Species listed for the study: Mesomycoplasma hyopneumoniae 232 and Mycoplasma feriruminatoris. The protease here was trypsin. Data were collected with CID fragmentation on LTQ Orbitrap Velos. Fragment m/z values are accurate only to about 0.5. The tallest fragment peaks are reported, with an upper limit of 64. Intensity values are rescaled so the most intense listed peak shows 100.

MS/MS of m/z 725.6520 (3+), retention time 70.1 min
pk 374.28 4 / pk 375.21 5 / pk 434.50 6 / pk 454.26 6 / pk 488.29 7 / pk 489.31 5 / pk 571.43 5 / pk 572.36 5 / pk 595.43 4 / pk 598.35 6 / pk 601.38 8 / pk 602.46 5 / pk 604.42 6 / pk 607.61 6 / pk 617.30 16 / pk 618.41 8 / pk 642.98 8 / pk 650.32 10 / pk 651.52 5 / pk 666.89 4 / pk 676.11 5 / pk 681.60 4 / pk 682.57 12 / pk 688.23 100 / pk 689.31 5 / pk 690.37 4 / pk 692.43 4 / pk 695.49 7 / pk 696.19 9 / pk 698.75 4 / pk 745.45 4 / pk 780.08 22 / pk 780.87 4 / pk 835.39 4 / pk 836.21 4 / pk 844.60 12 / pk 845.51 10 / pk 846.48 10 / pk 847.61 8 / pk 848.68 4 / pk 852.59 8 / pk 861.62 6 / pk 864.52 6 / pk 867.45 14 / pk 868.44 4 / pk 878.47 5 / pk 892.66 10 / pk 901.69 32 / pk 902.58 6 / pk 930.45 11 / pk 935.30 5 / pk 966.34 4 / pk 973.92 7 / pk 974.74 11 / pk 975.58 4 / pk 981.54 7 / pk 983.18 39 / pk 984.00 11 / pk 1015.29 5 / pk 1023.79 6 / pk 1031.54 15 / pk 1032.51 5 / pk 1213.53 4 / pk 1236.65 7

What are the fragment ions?
b3 at 374.28; y3 at 454.26; b4 at 488.29; y4 or b5 at 617.30; y10 2+ at 642.98; y16 3+ at 688.23; y12 2+ or b13 2+ at 780.08; y13 2+ at 844.60; b14 2+ at 861.62; y6 at 867.45; y6 isotope at 868.44; y14-H2O 2+ at 892.66; y14 2+ at 901.69; y15 2+ at 983.18; y16 2+ or b9-H2O at 1031.54; y9 at 1213.53

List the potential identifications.
LPYNENC[+57.0215]ASC[+57.0215]VHIYFC[+57.0215]K
Reliability: 99%

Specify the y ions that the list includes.
y3, y6, y9, y10, y13, y14, y15 and y16.